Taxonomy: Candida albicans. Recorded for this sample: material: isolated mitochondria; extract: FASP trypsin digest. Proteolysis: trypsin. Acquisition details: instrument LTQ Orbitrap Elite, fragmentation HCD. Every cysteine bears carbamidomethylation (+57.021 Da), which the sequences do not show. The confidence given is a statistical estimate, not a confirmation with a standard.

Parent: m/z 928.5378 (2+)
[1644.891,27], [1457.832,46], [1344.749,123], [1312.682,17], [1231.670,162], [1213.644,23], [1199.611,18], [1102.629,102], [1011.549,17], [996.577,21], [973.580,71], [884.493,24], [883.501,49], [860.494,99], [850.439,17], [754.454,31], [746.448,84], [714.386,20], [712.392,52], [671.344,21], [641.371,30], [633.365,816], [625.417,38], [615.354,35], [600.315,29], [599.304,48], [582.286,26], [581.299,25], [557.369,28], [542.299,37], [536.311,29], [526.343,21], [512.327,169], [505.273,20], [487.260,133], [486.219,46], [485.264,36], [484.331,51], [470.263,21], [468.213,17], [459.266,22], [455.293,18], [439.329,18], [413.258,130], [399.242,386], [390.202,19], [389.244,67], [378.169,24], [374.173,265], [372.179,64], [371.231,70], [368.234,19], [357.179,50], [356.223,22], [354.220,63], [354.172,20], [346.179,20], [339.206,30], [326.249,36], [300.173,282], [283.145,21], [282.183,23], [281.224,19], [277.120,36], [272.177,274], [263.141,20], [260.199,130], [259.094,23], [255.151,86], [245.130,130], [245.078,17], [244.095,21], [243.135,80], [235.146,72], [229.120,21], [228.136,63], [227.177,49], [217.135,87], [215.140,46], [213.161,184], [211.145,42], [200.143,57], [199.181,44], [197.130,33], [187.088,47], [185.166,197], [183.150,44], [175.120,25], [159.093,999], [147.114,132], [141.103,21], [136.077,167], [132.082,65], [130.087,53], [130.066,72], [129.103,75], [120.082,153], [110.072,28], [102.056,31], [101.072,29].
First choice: VIWLLEELNIPFELK (99%)
Mass error: +6.2 ppm; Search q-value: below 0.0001
Fragment assignments: 147.11 -> y1, 260.20 -> y2, 389.24 -> y3, 536.31 -> y4, 633.37 -> y5, 746.45 -> y6, 860.49 -> y7, 973.58 -> y8, 1102.63 -> y9, 1231.67 -> y10, 1344.75 -> y11, 1457.83 -> y12, 213.16 -> b2, 399.24 -> b3, 512.33 -> b4, 625.42 -> b5, 754.45 -> b6, 883.50 -> b7, 996.58 -> b8, 129.10 -> y1-H2O, 130.09 -> y1-NH3, 371.23 -> y3-H2O, 615.35 -> y5-H2O, 1213.64 -> y10-H2O, 185.17 -> a2, 484.33 -> a4, 183.15 -> int. IP-CO, 199.18 -> int. LL-CO, 211.15 -> int. IP, 215.14 -> int. LE-CO, 217.14 -> int. PF-CO, 227.18 -> int. LL, 228.14 -> int. LN, 243.14 -> int. LE, 245.13 -> int. PF, 259.09 -> int. EE, 272.18 -> int. IW-CO, 277.12 -> int. FE, 300.17 -> int. IW, 356.22 -> int. LLE, 357.18 -> int. ELN, 372.18 -> int. LEE, 374.17 -> int. PFE, 413.26 -> int. IWL, 470.26 -> int. ELNI, 485.26 -> int. LLEE, 486.22 -> int. EELN, 487.26 -> int. IPFE, 526.34 -> int. IWLL, 542.30 -> int. WLLE, 102.06 -> imm(E), 120.08 -> imm(F), 159.09 -> imm(W)